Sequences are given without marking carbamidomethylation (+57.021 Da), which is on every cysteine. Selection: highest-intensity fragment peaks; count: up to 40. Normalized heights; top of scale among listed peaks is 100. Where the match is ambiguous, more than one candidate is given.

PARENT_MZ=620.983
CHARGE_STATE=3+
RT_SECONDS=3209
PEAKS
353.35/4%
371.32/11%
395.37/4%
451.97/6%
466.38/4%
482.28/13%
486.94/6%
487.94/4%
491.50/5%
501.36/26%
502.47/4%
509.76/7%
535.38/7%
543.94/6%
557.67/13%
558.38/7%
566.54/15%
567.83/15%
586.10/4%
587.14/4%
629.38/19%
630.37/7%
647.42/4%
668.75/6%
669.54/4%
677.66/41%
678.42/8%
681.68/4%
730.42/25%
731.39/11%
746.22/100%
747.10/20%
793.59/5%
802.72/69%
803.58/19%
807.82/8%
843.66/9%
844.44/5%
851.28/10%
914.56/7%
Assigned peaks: 395.37 -> y3 +YGR | 482.28 -> y4 +S | 629.38 -> y5 +F | 730.42 -> y6 +T | 914.56 -> y8 +AL | 677.66 -> y11²⁺ +RPW | 746.22 -> y12²⁺ +H | 802.72 -> y13²⁺ +L | 851.28 -> y14²⁺ +P | 567.83 -> y14³⁺ | 371.32 -> b3 +CPL | 509.76 -> b8²⁺ | 566.54 -> b9²⁺ +L | 647.42 -> b5-NH3 | 630.37 -> y5+i | 731.39 -> y6+i
Top candidate: CPLHRPWALTFSYGR, probability 0.99
PTMs: only the fixed ones
Intensity explained: 66%
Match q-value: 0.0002
From protein: Fructose-bisphosphate aldolase (ALDOA, A0A8V0X4F7)
Neutral mass: 1859.927 Da

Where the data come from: The sample was prepared from Gallus gallus. Recorded for this sample: material: spermatozoa. Protein digestion was performed with trypsin. Instrument | LTQ Orbitrap Velos. The fragment scans are low resolution (about ±0.5 m/z).